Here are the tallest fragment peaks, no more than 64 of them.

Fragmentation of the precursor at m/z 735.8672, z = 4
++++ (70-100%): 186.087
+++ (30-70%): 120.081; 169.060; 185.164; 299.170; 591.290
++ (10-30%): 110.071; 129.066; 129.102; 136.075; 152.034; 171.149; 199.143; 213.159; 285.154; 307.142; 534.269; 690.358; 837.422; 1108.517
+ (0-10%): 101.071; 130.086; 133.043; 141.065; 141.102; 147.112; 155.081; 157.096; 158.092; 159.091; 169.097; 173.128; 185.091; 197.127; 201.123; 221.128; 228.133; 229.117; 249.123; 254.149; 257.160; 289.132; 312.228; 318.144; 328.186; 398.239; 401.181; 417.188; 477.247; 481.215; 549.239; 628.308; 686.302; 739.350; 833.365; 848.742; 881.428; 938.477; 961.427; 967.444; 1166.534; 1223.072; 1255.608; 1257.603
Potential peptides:
* GQIVVIDPANEHHFQPGYTFVGGGLC(+57.02)K | 99%
Chemical formula: C133H198N36O38S
Mass error: +0.3 ppm
Bonds covered: 14 of 26
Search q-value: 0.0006
Observed mass: 2939.440 Da
Identified fragments: {"y1": 147.112, "y2": 307.142, "y4": 477.247, "y5": 534.269, "y6": 591.290, "y7": 690.358, "y8": 837.422, "y9": 938.477, "y12": 1255.608, "y12²⁺": 628.308, "y17²⁺": 967.444, "y20²⁺": 1108.517, "y20³⁺": 739.350, "y24³⁺": 881.428, "b2": 186.087, "b3": 299.170, "b4": 398.239, "y1-H2O": 129.102, "y1-NH3": 130.086, "y2-H2O": 289.132, "b2-NH3": 169.060, "a2": 158.092, "internal PA-CO": 141.102, "internal PG": 155.081, "internal VG": 157.096, "internal PA": 169.097, "internal VV-CO": 171.149, "internal IV-CO": 185.164, "internal VV": 199.143, "internal ID-CO": 201.123, "internal IV": 213.159, "internal TF-CO": 221.128, "internal GGL": 228.133, "internal ID": 229.117, "internal TF": 249.123, "internal GGGL": 285.154, "internal IVV": 312.228, "internal PGY": 318.144, "internal VID": 328.186, "internal PANEH": 549.239, "internal PANEHH": 686.302, "Imm-Q": 101.071, "Imm-H": 110.071, "Imm-F": 120.081, "Imm-C(cam)": 133.043, "Imm-Y": 136.075}

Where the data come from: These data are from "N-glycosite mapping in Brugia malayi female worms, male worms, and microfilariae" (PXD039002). Origin (species): Brugia malayi. Experimental condition: material: microfilariae; time: microfilariae; treatment: PNGase F deglycosylation in 18O water; extract: total tryptic peptides (no enrichment). The proteins were cleaved with trypsin. These are HCD spectra acquired on Q Exactive.